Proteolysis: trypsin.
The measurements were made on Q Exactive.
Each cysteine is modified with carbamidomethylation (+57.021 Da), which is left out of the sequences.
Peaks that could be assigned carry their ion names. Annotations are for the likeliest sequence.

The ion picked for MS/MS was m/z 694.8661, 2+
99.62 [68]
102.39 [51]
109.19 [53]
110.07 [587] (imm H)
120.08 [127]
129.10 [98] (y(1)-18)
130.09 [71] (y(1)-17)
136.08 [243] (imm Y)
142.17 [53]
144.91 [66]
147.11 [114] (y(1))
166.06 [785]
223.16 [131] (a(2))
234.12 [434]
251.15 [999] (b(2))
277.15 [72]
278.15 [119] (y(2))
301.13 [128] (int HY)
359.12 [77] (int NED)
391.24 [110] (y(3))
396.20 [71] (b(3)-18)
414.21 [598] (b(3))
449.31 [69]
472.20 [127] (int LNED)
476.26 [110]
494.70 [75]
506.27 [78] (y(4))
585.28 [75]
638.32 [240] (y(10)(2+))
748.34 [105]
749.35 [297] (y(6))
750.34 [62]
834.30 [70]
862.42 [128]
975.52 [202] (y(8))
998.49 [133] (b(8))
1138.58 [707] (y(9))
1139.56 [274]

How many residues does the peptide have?
The peptide is 11 residues long.

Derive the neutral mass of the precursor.
Subtract 1.00728 from the m/z and multiply the result by 2: 1387.718 Da.

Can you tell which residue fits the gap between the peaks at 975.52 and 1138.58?
Delta = 163.06; match: tyrosine (Y) (residue mass 163.06).

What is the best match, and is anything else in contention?
IHYLLNEDIMK
Estimated confidence: secure, 99%

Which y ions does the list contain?
y1, y2, y3, y4, y6, y8, y9 and y10.

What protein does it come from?
Pregnancy zone protein (Pzp, Q61838), residues 477 to 487.

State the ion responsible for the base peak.
Peak at m/z 251.15, assigned b(2): the first 2 residues (IH), charge 1+.